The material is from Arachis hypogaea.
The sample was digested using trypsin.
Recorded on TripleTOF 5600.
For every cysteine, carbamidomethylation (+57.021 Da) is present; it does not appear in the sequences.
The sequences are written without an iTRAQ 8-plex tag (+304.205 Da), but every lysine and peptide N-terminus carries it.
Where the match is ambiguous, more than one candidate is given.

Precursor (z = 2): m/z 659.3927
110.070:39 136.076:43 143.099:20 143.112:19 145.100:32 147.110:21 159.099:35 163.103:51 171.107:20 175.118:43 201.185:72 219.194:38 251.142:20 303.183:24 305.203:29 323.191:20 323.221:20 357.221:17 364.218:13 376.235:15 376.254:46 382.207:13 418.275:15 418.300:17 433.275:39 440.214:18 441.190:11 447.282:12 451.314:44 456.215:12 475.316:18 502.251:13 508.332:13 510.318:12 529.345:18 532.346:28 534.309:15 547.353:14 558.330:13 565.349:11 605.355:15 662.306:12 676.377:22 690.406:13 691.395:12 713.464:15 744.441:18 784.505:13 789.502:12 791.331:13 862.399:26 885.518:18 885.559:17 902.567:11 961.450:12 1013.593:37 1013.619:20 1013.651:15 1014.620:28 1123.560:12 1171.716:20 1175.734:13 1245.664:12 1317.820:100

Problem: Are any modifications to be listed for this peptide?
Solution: None.

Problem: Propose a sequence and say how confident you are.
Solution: QTAALLLQR (0.99)

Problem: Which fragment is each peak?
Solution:
175.118 → y1
303.183 → y2
433.275 → b1
529.345 → y4
534.309 → b2
605.355 → b3
676.377 → b4
713.464 → y6
784.505 → y7
789.502 → b5
885.518 → b6-NH3
885.559 → y8
902.567 → b6
1317.820 → prec

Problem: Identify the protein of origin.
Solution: diphosphomevalonate decarboxylase (Ahy_B09g099766, A0A444XUN0), residues 325 to 333 (other genes whose proteins hold it: 2).

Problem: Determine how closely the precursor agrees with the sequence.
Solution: The calculated m/z comes out at 659.4114, for an error of -28.4 ppm.

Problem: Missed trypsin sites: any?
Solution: Count: 0.